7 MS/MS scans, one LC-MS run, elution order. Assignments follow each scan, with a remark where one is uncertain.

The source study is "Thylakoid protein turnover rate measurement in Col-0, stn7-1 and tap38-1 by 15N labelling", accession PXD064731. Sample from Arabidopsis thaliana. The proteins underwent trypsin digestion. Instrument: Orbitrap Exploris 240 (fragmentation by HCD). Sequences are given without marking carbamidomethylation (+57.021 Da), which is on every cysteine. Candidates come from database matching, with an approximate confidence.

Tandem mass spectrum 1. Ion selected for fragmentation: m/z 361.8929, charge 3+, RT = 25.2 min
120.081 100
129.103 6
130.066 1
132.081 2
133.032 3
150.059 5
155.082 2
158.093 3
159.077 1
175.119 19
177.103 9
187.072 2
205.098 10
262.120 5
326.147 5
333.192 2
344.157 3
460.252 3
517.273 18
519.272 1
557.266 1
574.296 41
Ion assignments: 150.059: y1
Candidates:
#1 KPVTLKPGIM [possible]

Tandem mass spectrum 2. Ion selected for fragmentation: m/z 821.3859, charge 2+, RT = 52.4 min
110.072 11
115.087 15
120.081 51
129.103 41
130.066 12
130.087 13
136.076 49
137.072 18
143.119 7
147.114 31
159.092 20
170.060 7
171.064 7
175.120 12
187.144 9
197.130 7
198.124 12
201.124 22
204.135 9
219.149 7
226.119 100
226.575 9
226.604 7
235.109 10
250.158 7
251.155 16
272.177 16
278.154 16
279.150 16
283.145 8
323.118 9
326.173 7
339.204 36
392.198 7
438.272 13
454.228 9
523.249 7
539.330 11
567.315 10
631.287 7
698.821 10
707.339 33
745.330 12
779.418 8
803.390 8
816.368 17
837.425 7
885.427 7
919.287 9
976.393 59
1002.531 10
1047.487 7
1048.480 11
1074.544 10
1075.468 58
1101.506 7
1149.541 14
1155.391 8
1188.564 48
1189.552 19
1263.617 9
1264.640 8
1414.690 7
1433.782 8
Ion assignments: 147.114: y1; 204.135: y2; 631.287: y6; 745.330: y7; 816.368: y8; 976.393: y9; 1075.468: y10; 1188.564: y11; 707.339: y13^2+; 326.173: b3; 454.228: b4; 567.315: b5; 129.103: y1-H2O; 130.087: y1-NH3; 698.821: y13-NH3^2+; 201.124: a2; 339.204: LPQ internal; 438.272: PQIV internal
Candidates:
#1 DLPQIVCANCN(-17.03)GLGK [possible]
#2 DLPQIVCAN(-17.03)CNGLGK [unlikely]

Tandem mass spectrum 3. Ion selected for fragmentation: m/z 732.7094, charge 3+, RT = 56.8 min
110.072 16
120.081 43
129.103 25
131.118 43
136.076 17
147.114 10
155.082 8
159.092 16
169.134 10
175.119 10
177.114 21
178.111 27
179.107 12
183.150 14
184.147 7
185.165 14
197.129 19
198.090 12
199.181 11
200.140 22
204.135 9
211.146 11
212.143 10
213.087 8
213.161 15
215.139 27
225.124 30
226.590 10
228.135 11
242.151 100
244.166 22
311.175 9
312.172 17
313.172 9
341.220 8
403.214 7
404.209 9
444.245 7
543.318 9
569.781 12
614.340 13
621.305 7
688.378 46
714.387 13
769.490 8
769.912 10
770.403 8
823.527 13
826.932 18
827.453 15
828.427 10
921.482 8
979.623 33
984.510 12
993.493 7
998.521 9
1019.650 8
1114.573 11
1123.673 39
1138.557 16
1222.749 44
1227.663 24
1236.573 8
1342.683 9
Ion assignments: 147.114: y1; 204.135: y2; 1114.573: y10; 1227.663: y11; 614.340: y11^2+; 1342.683: y12; 769.912: y14^2+; 826.932: y16^2+; 129.103: y1-H2O; 225.124: b2-H2O; 215.139: a2
Candidates:
#1 ELETAGGPVDLTD(-18.01)DLDKLQGK [unlikely]
#2 ELETAGGPVDLTDD(-18.01)LDKLQGK [unlikely]
#3 ELETAGGPVDLTDDLD(-18.01)KLQGK [unlikely]

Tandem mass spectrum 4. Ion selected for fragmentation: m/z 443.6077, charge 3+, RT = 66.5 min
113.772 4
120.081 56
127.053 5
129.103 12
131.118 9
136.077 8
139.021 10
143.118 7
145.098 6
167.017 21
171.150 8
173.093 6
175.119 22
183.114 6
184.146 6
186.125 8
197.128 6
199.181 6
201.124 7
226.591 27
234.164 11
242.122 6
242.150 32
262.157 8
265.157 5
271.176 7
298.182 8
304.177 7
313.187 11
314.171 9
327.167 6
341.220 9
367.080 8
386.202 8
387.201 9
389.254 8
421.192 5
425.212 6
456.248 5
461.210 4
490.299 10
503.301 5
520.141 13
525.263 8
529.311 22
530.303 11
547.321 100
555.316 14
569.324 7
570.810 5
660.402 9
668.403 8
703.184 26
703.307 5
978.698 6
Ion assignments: 175.119: y1; 389.254: y3; 490.299: y4; 547.321: y5; 660.402: y6; 242.150: b2; 341.220: b3; 555.316: b5; 668.403: b6; 271.176: y2-NH3; 186.125: y3-H2O^2+; 529.311: y5-H2O; 530.303: y5-NH3; 265.157: y5-H2O^2+; 314.171: VVD internal
Candidates:
#1 LQVVDLIGTTLR selected as M+1 [confident]

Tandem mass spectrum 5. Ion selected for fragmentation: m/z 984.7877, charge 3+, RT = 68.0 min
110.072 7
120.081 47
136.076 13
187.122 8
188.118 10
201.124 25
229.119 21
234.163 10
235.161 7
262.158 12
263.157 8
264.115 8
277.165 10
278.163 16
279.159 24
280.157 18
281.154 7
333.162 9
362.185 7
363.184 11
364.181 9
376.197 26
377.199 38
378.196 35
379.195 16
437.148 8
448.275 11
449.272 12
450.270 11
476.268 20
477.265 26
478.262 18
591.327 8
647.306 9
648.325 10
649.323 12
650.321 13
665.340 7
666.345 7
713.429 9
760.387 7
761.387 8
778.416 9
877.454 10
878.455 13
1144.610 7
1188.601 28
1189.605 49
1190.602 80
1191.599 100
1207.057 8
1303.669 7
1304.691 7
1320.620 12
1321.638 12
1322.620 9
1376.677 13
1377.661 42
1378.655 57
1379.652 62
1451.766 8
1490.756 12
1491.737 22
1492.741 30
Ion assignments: 1188.601: y10; 1207.057: y21^2+; 229.119: b2; 201.124: a2; 110.072: imm. H; 120.081: imm. F; 136.076: imm. Y; 1189.605: y10 M+1
Candidates:
#1 DLFYGYDTLMENVSDPSHIDFAHHK selected as M+1 [possible]

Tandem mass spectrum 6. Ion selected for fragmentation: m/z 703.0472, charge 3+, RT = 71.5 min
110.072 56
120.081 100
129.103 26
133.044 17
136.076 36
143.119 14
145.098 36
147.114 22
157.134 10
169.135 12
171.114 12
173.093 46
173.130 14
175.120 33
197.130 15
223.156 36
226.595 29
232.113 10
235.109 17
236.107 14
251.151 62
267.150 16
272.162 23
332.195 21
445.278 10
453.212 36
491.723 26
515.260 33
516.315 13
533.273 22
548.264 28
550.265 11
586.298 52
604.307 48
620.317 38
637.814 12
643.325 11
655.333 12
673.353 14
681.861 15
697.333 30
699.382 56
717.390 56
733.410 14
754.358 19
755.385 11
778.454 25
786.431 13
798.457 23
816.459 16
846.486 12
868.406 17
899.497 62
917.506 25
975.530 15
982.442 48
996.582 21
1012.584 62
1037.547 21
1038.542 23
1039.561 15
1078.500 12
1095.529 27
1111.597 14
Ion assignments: no assignments
Candidates: unknown

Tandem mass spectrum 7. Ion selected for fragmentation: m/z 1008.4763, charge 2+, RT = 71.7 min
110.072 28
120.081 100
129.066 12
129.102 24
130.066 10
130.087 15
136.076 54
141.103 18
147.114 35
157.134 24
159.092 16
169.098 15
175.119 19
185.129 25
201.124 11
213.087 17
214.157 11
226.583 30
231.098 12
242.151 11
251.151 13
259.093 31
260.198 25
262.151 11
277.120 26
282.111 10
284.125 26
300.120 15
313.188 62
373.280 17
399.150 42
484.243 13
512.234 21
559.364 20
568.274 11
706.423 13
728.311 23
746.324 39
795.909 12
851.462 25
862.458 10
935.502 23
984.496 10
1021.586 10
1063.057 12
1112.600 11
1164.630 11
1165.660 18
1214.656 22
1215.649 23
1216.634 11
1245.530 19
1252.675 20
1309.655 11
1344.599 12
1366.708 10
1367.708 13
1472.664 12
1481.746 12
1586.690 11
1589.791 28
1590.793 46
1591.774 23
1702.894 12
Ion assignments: 147.114: y1; 260.198: y2; 373.280: y3; 559.364: y4; 706.423: y5; 1021.586: y8; 1252.675: y11; 1367.708: y12; 1481.746: y13; 259.093: b2; 129.102: y1-H2O; 130.087: y1-NH3; 231.098: a2; 120.081: imm. F; 159.092: imm. W
Candidates:
#1 EEFENDSGSSQ(+0.98)VFWLLK [possible]
#2 EEFENDSGSSQVFWLLK selected as M+1 [unlikely]
#3 EEFEN(+0.98)DSGSSQVFWLLK [unlikely]